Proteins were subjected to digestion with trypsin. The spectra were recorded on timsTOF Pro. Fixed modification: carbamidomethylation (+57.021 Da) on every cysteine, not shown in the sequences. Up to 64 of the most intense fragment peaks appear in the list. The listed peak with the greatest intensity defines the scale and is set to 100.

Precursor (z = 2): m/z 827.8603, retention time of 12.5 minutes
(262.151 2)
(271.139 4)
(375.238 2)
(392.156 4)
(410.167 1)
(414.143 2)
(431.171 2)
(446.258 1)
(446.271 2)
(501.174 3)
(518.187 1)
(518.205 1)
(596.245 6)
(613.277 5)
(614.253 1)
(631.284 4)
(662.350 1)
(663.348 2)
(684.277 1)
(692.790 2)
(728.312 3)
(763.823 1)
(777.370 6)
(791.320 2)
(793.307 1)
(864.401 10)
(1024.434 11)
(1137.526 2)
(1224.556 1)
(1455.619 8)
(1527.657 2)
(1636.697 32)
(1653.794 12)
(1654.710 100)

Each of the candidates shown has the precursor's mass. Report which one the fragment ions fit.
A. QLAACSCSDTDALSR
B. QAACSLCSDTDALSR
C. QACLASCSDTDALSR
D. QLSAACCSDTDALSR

Answer: B
Counting the matched b and y ions gives 10 for A, 18 for B, 12 for C and 10 for D.

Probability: 0.99
Explained peaks: 1654.710: prec, 1024.434: y9, 864.401: y8, 1455.619: y13, 777.370: y7, 613.277: b6-H2O, 271.139: b3, 631.284: b6, 728.312: y13^2, 501.174: b5-NH3, 431.171: b4, 1137.526: y10, 375.238: y3, 692.790: y12^2, 446.271: y4, 414.143: b4-NH3, 262.151: y2, 791.320: b7, 1224.556: y11, 763.823: y14^2, 614.253: b6-NH3, 518.205: b5, 684.277: y12-NH3^2, 662.350: y6